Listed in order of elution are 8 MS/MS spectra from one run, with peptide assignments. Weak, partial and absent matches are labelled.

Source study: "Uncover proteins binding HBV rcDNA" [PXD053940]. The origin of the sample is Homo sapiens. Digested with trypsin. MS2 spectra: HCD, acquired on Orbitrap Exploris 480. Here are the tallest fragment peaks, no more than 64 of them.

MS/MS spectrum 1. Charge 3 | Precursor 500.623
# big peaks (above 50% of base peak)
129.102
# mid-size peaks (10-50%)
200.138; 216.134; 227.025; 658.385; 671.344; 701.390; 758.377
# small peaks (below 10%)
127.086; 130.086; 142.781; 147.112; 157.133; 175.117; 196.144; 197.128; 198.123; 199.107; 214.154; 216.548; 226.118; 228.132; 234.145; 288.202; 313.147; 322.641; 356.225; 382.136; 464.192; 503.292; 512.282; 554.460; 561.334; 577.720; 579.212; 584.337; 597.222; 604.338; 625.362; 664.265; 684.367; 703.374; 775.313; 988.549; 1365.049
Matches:
#1 KNILDSKPTANK(carb)K 85%
Annotation: y1-H2O 129.102 | y1-NH3 130.086 | y1 147.112 | b2-NH3 226.118 | b3 356.225 | y4 503.292 | b5 584.337 | y5 604.338 | y6-NH3 684.367 | y6 701.390

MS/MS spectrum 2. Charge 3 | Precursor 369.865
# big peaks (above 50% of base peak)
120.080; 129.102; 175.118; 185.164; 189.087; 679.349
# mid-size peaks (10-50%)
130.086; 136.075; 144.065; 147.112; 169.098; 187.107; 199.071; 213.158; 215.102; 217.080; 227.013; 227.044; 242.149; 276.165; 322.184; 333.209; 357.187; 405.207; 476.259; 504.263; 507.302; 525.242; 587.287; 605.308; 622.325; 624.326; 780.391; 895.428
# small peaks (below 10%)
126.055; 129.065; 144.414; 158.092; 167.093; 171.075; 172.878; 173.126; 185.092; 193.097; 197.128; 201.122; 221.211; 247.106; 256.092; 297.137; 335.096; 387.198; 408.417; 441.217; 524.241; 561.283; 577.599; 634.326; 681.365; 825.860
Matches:
#1 LVDTGDK(cam)FR 75%
Annotation: immonium F 120.080 | y1-NH3 158.092 | y1 175.118 | a2 185.164 | int VD-CO 187.107 | int DT-CO 189.087 | int DT-H2O 199.071 | b2 213.158 | int VD 215.102 | int DT 217.080 | y2 322.184 | y3 507.302 | y4-NH3 605.308 | y4 622.325 | y5 679.349 | y6 780.391 | y7 895.428

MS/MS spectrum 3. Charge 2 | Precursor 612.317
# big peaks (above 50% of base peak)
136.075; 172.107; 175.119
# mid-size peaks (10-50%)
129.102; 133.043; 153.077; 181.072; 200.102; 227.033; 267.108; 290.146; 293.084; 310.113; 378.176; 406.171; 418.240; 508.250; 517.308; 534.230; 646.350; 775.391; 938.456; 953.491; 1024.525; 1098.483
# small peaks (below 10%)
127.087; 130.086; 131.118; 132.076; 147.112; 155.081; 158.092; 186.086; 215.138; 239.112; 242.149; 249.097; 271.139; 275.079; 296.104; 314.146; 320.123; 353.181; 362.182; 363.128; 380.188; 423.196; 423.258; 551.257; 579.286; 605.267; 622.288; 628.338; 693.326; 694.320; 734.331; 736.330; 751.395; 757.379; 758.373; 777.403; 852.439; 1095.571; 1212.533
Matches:
#1 (cam)-AAATTAQEYLK 75%
Annotation: y1-H2O 129.102 | y1-NH3 130.086 | immonium Y 136.075 | y1 147.112 | a2 172.107 | b2 200.102 | b3 271.139 | y3 423.258 | y6 751.395 | y7 852.439 | y8 953.491 | y9 1024.525 | y10 1095.571

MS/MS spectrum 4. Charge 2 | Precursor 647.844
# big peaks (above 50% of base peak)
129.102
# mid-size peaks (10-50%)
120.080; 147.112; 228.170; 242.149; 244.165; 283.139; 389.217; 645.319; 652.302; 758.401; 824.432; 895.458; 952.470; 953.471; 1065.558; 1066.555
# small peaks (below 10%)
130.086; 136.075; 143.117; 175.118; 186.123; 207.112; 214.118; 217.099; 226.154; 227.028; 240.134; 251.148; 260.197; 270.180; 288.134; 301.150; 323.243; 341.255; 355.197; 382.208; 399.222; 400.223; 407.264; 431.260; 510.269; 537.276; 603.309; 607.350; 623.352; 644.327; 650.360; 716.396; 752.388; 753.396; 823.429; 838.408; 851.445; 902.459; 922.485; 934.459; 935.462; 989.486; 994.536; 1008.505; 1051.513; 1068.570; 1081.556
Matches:
#1 (carb)-GISVHISNAEPK 85%
Annotation: y1-H2O 129.102 | y1-NH3 130.086 | y1 147.112 | a2 186.123 | b2 214.118 | y2-H2O 226.154 | y2 244.165 | b3-H2O 283.139 | b3 301.150 | y3-H2O 355.197 | b4-H2O 382.208 | b5 537.276 | y6 645.319 | b6 650.360 | y7 758.401 | y8 895.458 | y9 994.536 | b10 1051.513 | y10 1081.556

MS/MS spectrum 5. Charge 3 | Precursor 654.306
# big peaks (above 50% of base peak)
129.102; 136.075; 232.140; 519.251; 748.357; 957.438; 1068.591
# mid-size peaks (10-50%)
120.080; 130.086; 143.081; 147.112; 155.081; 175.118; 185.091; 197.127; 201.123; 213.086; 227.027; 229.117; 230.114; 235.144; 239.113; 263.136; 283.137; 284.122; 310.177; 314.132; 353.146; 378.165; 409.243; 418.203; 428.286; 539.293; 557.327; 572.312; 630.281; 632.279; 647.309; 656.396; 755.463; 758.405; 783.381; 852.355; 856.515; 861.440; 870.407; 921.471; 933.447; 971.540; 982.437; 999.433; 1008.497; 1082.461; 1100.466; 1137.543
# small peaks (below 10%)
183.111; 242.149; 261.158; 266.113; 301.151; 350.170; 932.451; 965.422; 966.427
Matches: unknown

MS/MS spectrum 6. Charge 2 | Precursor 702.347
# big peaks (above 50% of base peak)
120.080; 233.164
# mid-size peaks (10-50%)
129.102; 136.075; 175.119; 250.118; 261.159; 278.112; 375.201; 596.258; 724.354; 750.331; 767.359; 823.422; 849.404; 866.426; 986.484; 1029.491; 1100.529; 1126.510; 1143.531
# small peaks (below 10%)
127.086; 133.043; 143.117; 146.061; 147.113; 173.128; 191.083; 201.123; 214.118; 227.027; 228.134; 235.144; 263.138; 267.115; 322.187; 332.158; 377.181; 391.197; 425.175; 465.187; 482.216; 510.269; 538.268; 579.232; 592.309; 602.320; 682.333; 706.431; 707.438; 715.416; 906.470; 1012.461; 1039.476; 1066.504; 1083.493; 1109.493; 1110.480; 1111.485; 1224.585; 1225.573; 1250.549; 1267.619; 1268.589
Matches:
#1 FINYVK(carb)NC(cam)FR 90%
Annotation: immonium F 120.080 | immonium C(cam) 133.043 | immonium Y 136.075 | y1 175.119 | int IN 228.134 | a2 233.164 | int YV-CO 235.144 | int NY-CO 250.118 | b2 261.159 | int YV 263.138 | int NY 278.112 | y2 322.187 | b3 375.201 | int NYV 377.181 | int INY 391.197 | y3-NH3 465.187 | y3 482.216 | a4 510.269 | b4 538.268 | y4-NH3 579.232 | y4 596.258 | y5-NH3 750.331 | y5 767.359 | y6-NH3 849.404 | y6 866.426 | y7-NH3 1012.461 | y7 1029.491 | y8-NH3 1126.510 | y8 1143.531

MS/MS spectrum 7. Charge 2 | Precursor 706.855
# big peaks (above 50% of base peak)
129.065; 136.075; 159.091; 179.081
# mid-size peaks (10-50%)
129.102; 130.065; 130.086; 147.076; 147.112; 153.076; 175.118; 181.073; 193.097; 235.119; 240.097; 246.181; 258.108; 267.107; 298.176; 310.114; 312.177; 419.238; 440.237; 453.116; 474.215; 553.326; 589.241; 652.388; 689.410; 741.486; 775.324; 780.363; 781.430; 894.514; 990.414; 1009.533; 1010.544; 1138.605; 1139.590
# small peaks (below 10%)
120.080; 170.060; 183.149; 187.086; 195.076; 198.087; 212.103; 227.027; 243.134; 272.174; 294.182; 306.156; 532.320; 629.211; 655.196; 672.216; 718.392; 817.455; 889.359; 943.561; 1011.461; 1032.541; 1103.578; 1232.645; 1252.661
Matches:
#1 (carb)-HEC(cam)MAPLTALVK 40%
Annotation: y1-H2O 129.102 | y1-NH3 130.086 | y1 147.112 | a1 153.076 | b1 181.073 | y2 246.181 | b2 310.114 | b5 672.216 | y7 741.486 | y9 943.561 | y10 1103.578 | y11 1232.645

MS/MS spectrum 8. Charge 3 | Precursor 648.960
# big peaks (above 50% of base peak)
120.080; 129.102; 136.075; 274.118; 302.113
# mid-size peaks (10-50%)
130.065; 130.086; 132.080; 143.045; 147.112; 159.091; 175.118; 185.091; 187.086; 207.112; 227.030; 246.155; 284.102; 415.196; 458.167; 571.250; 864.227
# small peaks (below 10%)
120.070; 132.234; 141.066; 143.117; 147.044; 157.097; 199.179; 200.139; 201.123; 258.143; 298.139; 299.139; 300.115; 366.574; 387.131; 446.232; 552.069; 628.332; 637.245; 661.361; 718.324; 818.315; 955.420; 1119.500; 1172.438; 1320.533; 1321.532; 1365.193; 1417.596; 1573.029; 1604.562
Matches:
#1 DWILPSDYDH(cam)AEAEAR 55%
#2 DWILPSDYDHAE(cam)AEAR 10%
#3 DWILPSDYD(cam)HAEAEAR 10%
Localization is not certain.
Annotation (first sequence): immonium Y 136.075 | int PS-CO 157.097 | immonium W 159.091 | y1 175.118 | int PS 185.091 | y2 246.155 | a2 274.118 | b2-H2O 284.102 | int PSD 300.115 | b2 302.113 | b3 415.196 | y4 446.232 | y8 955.420 | y11 1320.533 | y11 M+1 1321.532 | y12 1417.596